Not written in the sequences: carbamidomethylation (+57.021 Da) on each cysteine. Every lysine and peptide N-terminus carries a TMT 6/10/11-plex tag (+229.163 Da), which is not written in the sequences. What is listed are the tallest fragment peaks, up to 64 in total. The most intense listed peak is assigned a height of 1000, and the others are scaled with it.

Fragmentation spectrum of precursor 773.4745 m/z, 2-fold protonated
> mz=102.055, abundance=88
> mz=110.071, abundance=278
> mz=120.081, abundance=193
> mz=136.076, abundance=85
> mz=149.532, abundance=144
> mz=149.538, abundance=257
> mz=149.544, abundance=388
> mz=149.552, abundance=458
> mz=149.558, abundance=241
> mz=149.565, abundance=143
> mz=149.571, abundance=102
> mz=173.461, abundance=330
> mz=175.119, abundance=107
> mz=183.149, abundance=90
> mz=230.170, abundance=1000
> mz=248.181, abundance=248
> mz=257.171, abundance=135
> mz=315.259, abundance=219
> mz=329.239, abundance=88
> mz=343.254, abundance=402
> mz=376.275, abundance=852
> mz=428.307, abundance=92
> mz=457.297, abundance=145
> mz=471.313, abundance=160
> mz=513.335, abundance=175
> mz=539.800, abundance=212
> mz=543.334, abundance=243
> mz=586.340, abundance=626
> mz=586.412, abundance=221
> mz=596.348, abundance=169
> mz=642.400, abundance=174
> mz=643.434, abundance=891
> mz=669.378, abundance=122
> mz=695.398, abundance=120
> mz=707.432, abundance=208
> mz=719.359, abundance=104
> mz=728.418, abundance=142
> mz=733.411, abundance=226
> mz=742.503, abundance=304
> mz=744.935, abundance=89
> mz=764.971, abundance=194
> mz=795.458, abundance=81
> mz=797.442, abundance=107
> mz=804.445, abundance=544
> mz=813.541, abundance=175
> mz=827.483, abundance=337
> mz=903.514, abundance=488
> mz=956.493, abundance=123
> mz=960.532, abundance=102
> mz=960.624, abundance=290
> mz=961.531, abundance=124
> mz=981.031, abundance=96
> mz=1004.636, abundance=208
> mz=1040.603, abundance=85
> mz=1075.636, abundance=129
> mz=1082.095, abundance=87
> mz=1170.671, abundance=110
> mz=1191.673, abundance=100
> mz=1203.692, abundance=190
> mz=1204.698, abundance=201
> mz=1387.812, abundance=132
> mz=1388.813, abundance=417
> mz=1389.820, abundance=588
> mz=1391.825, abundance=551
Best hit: LQDFAVGPLK (confident)
Modified residues: only the fixed ones | Theoretical neutral mass: 1544.9332 Da | Precursor mass error: +0.8 ppm | Cleavages seen: 8 of 9 | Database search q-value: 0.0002 | Species: Homo sapiens | Measured neutral mass: 1544.934 Da
Assigned peaks:
> mz=102.055, abundance=88, assignment=unknown
> mz=110.071, abundance=278, assignment=unknown
> mz=120.081, abundance=193, assignment=imm F
> mz=136.076, abundance=85, assignment=unknown
> mz=149.532, abundance=144, assignment=unknown
> mz=149.538, abundance=257, assignment=unknown
> mz=149.544, abundance=388, assignment=unknown
> mz=149.552, abundance=458, assignment=unknown
> mz=149.558, abundance=241, assignment=unknown
> mz=149.565, abundance=143, assignment=unknown
> mz=149.571, abundance=102, assignment=unknown
> mz=173.461, abundance=330, assignment=unknown
> mz=175.119, abundance=107, assignment=unknown
> mz=183.149, abundance=90, assignment=unknown
> mz=230.170, abundance=1000, assignment=whole tag
> mz=248.181, abundance=248, assignment=unknown
> mz=257.171, abundance=135, assignment=unknown
> mz=315.259, abundance=219, assignment=a1
> mz=329.239, abundance=88, assignment=unknown
> mz=343.254, abundance=402, assignment=b1
> mz=376.275, abundance=852, assignment=y1
> mz=428.307, abundance=92, assignment=unknown
> mz=457.297, abundance=145, assignment=unknown
> mz=471.313, abundance=160, assignment=b2
> mz=513.335, abundance=175, assignment=unknown
> mz=539.800, abundance=212, assignment=unknown
> mz=543.334, abundance=243, assignment=unknown
> mz=586.340, abundance=626, assignment=b3
> mz=586.412, abundance=221, assignment=y3
> mz=596.348, abundance=169, assignment=unknown
> mz=642.400, abundance=174, assignment=unknown
> mz=643.434, abundance=891, assignment=y4
> mz=669.378, abundance=122, assignment=unknown
> mz=695.398, abundance=120, assignment=unknown
> mz=707.432, abundance=208, assignment=unknown
> mz=719.359, abundance=104, assignment=unknown
> mz=728.418, abundance=142, assignment=unknown
> mz=733.411, abundance=226, assignment=b4
> mz=742.503, abundance=304, assignment=y5
> mz=744.935, abundance=89, assignment=unknown
> mz=764.971, abundance=194, assignment=unknown
> mz=795.458, abundance=81, assignment=unknown
> mz=797.442, abundance=107, assignment=unknown
> mz=804.445, abundance=544, assignment=b5
> mz=813.541, abundance=175, assignment=y6
> mz=827.483, abundance=337, assignment=unknown
> mz=903.514, abundance=488, assignment=b6
> mz=956.493, abundance=123, assignment=unknown
> mz=960.532, abundance=102, assignment=b7
> mz=960.624, abundance=290, assignment=unknown
> mz=961.531, abundance=124, assignment=unknown
> mz=981.031, abundance=96, assignment=unknown
> mz=1004.636, abundance=208, assignment=unknown
> mz=1040.603, abundance=85, assignment=unknown
> mz=1075.636, abundance=129, assignment=y8
> mz=1082.095, abundance=87, assignment=unknown
> mz=1170.671, abundance=110, assignment=b9
> mz=1191.673, abundance=100, assignment=unknown
> mz=1203.692, abundance=190, assignment=y9
> mz=1204.698, abundance=201, assignment=y9 iso1
> mz=1387.812, abundance=132, assignment=unknown
> mz=1388.813, abundance=417, assignment=unknown
> mz=1389.820, abundance=588, assignment=unknown
> mz=1391.825, abundance=551, assignment=unknown

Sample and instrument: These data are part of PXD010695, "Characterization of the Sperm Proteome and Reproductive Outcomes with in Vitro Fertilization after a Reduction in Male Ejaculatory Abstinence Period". The sample under study is from Homo sapiens. Experimental condition: material: sperm from semen; clinical group: normal. Proteins were subjected to digestion with trypsin. Fragmentation was carried out by HCD, with Orbitrap Fusion as the instrument.